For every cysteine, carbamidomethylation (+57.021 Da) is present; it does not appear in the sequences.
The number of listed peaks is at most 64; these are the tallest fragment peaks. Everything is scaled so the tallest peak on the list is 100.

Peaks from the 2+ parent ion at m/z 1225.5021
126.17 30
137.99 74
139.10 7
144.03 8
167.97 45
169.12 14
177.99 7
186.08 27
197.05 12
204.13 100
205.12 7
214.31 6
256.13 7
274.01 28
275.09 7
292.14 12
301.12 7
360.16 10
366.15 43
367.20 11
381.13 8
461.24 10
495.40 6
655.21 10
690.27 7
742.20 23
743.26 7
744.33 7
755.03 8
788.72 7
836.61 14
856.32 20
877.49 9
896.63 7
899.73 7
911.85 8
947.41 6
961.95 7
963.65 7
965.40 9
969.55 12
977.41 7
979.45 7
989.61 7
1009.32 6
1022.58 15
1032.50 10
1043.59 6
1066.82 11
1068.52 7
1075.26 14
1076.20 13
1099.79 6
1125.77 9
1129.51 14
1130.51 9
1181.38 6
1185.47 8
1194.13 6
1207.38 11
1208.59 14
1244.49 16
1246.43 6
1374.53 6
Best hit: GNEPVYTSTQEDCINSCCSTK, strong, 90%
Elemental formula: C96H152N28O41S3
Precursor mass error: +2.6 ppm
Share of listed intensity explained: 18%
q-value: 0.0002
From protein: MANSC domain-containing protein 1 (MANSC1, Q9H8J5)
Position in protein: 51-71
Species: Homo sapiens
Neutral mass: 2448.990 Da
Peak annotations: 495.40 -> y4, 655.21 -> y5, 742.20 -> y6, 856.32 -> y7, 969.55 -> y8, 1129.51 -> y9, 1244.49 -> y10, 977.41 -> y16^2, 301.12 -> b3, 836.61 -> y14-H2O^2, 381.13 -> b4-NH3, 144.03 -> a2, 1130.51 -> y9 13C

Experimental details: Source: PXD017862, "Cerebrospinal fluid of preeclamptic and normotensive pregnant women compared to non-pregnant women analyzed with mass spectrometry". The origin of the sample is Homo sapiens. Sample details: material: cerebrospinal fluid. Enzyme used for proteolysis: trypsin. The peptides were measured on Orbitrap Fusion Lumos. Fragments were measured at unit resolution, so match them within 0.5 m/z.